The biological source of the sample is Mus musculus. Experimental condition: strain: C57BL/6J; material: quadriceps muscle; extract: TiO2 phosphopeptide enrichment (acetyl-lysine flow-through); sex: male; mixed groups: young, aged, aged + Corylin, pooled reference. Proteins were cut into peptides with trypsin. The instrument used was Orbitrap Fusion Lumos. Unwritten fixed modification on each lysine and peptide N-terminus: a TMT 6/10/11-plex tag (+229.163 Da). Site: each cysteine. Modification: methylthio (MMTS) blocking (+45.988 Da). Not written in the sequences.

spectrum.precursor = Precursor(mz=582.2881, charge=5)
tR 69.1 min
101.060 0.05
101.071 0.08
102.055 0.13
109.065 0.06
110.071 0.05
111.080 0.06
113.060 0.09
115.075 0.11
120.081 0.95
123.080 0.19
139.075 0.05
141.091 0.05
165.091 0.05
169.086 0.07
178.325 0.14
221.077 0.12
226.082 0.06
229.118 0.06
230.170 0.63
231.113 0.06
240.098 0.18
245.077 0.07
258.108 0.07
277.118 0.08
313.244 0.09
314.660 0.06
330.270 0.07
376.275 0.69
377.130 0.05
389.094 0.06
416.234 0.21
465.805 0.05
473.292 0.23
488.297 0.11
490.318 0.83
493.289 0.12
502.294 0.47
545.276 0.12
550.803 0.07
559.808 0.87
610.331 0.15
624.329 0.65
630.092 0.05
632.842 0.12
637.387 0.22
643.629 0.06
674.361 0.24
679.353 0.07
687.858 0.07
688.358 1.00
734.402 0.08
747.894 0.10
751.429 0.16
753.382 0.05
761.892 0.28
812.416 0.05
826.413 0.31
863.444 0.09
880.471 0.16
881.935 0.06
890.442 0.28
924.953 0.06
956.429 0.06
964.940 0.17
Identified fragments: y1 (376.275), y2 (490.318), y3 (637.387), y4 (751.429), y5 (880.471), b2 (416.234), b3 (545.276), b5++ (502.294), b6++ (559.808), b7++ (624.329), b8++ (688.358), b9++ (761.892), b10++ (826.413), b11++ (890.442), b12++ (964.940), y2-NH3 (473.292), y4-NH3 (734.402), y5-NH3 (863.444), b5-H2O++ (493.289), b6-H2O++ (550.803), b8-H2O++ (679.353), b9-NH3++ (753.382), b11-NH3++ (881.935), b12-NH3++ (956.429), internal-VQ[Deamidated] (229.118), internal-EQ-H2O (240.098), internal-DE (245.077), internal-EQ (258.108), internal-FE (277.118), internal-QCV (377.130), imm(Q) (101.071), imm(E) (102.055), imm(F) (120.081), cleaved tag (230.170)
Top hit: ADETKDEQFEQCVQ[Deamidated]NFNK (probable, 95%)
Mods: deamidation on Q14; Chemical formula: C116[13C]12H198N27[15N]3O42S2; Precursor error: +0.2 ppm; Intensity explained: 79%; Bond coverage: 15 of 17; From protein: Myc box-dependent-interacting protein 1 (Bin1, O08539); Position in protein: 36-53; Protein's organism: Mus musculus; Measured neutral mass: 2906.404 Da; Residues the ladder does not order: A1-D2, T4-K5